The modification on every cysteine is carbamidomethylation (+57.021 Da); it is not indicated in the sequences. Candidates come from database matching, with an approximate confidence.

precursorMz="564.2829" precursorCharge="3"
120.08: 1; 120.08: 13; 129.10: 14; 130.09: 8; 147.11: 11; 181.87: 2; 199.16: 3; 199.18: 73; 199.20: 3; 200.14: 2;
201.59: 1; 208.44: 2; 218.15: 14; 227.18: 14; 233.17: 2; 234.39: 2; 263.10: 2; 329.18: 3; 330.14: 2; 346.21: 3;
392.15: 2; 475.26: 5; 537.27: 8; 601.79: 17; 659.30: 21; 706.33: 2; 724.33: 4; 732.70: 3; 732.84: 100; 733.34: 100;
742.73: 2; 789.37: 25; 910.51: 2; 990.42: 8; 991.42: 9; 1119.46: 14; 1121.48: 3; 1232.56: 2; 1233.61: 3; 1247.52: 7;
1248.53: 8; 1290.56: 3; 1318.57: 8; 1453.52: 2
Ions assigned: {"733.34": "y12++ 13C", "732.84": "y12++", "199.18": "a2", "789.37": "y13++", "659.30": "y11++", "601.79": "y10++", "227.18": "b2", "218.15": "y2", "129.10": "y1-H2O", "120.08": "imm. F", "147.11": "y1", "537.27": "y9++", "130.09": "y1-NH3", "475.26": "y4", "724.33": "y12-NH3++", "329.18": "y3-NH3", "346.21": "y3", "200.14": "y2-H2O", "263.10": "internal-FD", "392.15": "internal-FDE"}
Interpretation: IIFDEERSPEEQAK
Estimated probability: 99%
Chemical formula: C73H115N19O27
Precursor mass error: +3.5 ppm
Intensity explained: 82%
Cleavages seen: 9 of 13
Protein: Tetratricopeptide repeat protein 4 (TTC4, O95801)
Protein's organism: Homo sapiens
Stretches of unproven order: E6-E10

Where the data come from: The sample under study is from Homo sapiens. Fragmentation was done with HCD.